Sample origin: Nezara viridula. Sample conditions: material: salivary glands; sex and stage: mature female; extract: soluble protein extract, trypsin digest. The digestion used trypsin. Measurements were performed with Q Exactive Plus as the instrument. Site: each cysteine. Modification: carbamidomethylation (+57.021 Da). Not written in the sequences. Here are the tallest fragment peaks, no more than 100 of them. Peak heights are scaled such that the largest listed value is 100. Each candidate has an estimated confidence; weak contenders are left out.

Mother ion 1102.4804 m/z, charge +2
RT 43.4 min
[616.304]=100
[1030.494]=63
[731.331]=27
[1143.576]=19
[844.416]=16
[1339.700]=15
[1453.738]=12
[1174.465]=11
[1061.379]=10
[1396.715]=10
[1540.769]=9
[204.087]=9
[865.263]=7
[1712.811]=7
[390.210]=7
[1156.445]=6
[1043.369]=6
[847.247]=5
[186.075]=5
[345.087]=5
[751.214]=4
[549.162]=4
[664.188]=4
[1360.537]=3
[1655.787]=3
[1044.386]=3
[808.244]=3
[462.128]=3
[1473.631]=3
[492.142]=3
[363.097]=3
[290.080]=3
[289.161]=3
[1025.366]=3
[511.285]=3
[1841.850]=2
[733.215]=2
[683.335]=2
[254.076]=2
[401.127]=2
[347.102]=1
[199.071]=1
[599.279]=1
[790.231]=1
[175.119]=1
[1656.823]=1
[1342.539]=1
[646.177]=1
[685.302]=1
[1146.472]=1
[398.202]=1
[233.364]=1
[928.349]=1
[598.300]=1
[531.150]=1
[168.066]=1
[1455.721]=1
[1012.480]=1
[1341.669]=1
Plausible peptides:
* DSCEGDSGGPVIWLDPETNR	0.99
Modifications: only the fixed ones
Molecular formula: C91H138N26O36S
Theoretical neutral mass: 2202.9488 Da
Precursor mass error: -1.1 ppm
Matched intensity: 91%
Bond coverage: 15 of 19
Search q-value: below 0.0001
From protein: Peptidase S1 domain-containing protein (NEZAVI_LOCUS1506, A0A9P0H1Y2)
Fragment annotation:
175.12 y_1
289.16 y_2
390.21 y_3
616.30 y_5
731.33 y_6
844.42 y_7
1030.49 y_8
1143.58 y_9
1339.70 y_11
1396.72 y_12
1453.74 y_13
1540.77 y_14
1655.79 y_15
1712.81 y_16
1841.85 y_17
363.10 b_3
492.14 b_4
549.16 b_5
664.19 b_6
751.21 b_7
808.24 b_8
865.26 b_9
1061.38 b_11
1174.47 b_12
1360.54 b_13
1473.63 b_14
598.30 y_5-H2O
599.28 y_5-NH3
1012.48 y_8-H2O
345.09 b_3-H2O
531.15 b_5-H2O
646.18 b_6-H2O
733.22 b_7-H2O
790.23 b_8-H2O
847.25 b_9-H2O
1043.37 b_11-H2O
1156.45 b_12-H2O
1342.54 b_13-H2O
1146.47 a_12
290.08 int. CE
347.10 int. CEG
462.13 int. CEGD